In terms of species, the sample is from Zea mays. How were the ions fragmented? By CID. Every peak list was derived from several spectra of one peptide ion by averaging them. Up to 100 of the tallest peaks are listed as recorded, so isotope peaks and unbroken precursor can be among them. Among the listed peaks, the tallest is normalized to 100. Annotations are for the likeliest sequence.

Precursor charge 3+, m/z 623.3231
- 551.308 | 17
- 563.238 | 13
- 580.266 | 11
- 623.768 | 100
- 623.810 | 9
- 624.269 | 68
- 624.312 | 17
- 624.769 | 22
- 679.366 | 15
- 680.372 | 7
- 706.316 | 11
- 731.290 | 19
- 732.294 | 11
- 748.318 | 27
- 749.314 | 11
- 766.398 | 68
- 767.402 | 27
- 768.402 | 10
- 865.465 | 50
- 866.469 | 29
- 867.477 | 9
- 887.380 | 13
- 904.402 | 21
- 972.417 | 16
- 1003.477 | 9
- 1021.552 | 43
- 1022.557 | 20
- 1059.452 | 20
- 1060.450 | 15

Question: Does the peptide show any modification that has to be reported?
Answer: No, nothing to report.

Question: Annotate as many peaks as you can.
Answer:
766.398 → y6
865.465 → y7
1021.552 → y9
866.469 → y7 iso1
748.318 → b7
767.402 → y6 iso1
904.402 → b9
1022.557 → y9 iso1
731.290 → b7-NH3
551.308 → y4
679.366 → y5
563.238 → b5
887.380 → b9-NH3
732.294 → b7-NH3 iso1
749.314 → b7 iso1
768.402 → y6 iso2
1003.477 → b10
867.477 → y7 iso2
680.372 → y5 iso1

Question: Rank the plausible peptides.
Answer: VEYGNQGVGVVSQQLYK
Match confidence: very high, 99%
Alternative assignments: -